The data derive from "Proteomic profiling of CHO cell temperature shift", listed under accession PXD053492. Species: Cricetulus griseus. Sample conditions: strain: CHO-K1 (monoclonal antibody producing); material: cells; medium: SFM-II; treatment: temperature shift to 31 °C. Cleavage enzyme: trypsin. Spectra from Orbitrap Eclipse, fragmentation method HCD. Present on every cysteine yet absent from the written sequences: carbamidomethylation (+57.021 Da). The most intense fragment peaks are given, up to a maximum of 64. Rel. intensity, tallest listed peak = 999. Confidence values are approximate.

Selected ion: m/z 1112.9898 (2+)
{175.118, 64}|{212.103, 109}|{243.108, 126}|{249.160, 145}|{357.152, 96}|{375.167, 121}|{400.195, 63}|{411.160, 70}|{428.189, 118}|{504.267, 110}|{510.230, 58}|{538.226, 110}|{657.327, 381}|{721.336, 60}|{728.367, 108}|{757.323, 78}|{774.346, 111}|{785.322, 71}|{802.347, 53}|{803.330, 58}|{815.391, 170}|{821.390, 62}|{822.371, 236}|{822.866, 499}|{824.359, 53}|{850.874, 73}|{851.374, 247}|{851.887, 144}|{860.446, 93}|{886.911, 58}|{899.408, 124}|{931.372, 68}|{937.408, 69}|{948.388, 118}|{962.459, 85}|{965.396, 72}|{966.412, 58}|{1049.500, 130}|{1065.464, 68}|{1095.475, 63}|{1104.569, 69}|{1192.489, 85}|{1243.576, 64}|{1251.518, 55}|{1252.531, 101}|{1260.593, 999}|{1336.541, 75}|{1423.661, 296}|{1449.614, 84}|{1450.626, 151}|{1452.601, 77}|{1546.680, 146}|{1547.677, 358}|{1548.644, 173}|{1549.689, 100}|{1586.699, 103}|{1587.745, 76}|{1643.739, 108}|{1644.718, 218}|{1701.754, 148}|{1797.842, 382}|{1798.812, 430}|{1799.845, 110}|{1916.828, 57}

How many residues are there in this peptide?
A total of 20 residues.

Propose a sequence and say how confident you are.
NQGGAPNYYPNSFSAPEQQR
Conf.: probable
Runners-up: none in contention

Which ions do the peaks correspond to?
y1+ = 175.12, internal PN = 212.10, b2+ = 243.11, b4+ = 357.15, internal PNY = 375.17, a5+ = 400.20, b5-NH3+ = 411.16, b5+ = 428.19, internal PNYY = 538.23, y5+ = 657.33, y6+ = 728.37, a8+ = 774.35, b8-NH3+ = 785.32, b8+ = 802.35, y7+ = 815.39, y14++ = 850.87, y15++ = 899.41, a9+ = 937.41, b9-NH3+ = 948.39, y8+ = 962.46, b9+ = 965.40, y9+ = 1049.50, y11-NH3+ = 1243.58, y11+ = 1260.59, y12+ = 1423.66, y13+ = 1586.70, y15+ = 1797.84